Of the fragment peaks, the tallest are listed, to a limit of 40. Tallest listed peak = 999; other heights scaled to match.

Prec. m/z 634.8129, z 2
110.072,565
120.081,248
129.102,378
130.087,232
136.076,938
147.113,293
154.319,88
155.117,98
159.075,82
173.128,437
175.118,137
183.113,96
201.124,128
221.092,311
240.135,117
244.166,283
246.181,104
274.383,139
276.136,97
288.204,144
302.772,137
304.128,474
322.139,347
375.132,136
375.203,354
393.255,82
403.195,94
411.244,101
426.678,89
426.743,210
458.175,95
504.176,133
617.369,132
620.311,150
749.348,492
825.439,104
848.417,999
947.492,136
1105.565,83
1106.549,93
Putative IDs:
* YGTVVEC(cam)DVVK: near certain
Mods: carbamidomethylation on C7
Formula: C55H89N13O19S
Monoisotopic mass: 1267.6118 Da
Precursor mass error: -0.5 ppm
Protein: RNA-binding protein lark (lark, Q94901)
Protein positions: 30-40
Neutral mass: 1267.611 Da
Order not shown by the fragments: C7-V9
Annotated peaks:
* 129.102 = y1-H2O
* 130.087 = y1-NH3
* 136.076 = imm Y
* 147.113 = y1
* 159.075 = internal GT
* 173.128 = internal TV-CO
* 183.113 = internal TV-H2O
* 201.124 = internal TV
* 221.092 = b2
* 246.181 = y2
* 304.128 = b3-H2O
* 322.139 = b3
* 375.132 = internal C(cam)DV
* 403.195 = b4-H2O
* 504.176 = internal VEC(cam)D
* 620.311 = y5
* 749.348 = y6
* 848.417 = y7
* 947.492 = y8
* 1105.565 = y10

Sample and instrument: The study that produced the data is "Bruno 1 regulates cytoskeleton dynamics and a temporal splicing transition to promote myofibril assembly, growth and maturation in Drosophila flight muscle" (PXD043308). The sample was obtained from Drosophila melanogaster. Recorded for this sample: material: flight muscle. The protein sample was treated with trypsin for digestion. Instrument used: Q Exactive HF. Fragmentation used: HCD.